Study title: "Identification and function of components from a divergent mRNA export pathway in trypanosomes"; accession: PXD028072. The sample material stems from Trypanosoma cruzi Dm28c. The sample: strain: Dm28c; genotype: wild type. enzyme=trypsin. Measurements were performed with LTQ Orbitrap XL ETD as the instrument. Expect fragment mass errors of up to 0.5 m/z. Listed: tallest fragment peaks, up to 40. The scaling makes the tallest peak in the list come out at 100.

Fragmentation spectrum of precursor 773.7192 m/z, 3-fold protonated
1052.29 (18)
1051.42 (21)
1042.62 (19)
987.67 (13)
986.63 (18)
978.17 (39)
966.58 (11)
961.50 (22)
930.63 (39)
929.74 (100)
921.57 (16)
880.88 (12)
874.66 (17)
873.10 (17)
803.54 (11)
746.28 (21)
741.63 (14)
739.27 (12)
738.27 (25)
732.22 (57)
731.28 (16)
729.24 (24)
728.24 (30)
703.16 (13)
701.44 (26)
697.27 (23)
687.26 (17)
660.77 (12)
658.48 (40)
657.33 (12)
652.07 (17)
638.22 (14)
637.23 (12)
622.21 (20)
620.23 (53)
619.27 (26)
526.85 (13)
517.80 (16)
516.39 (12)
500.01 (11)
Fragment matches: {"516.39": "y4", "732.22": "y6", "803.54": "y7", "961.50": "y9", "880.88": "y16(2+)", "929.74": "y17(2+)", "620.23": "y17(3+)", "986.63": "y18(2+)", "1051.42": "y19(2+)", "966.58": "b18(2+)"}
Potential peptides:
#1 SMENPNVTKDELSAATDKLQK (99%)
PTMs: none | Molecular formula: C96H163N27O37S | Calculated mass: 2318.1424 Da | Precursor mass error: -2.9 ppm | Explained intensity: 35% | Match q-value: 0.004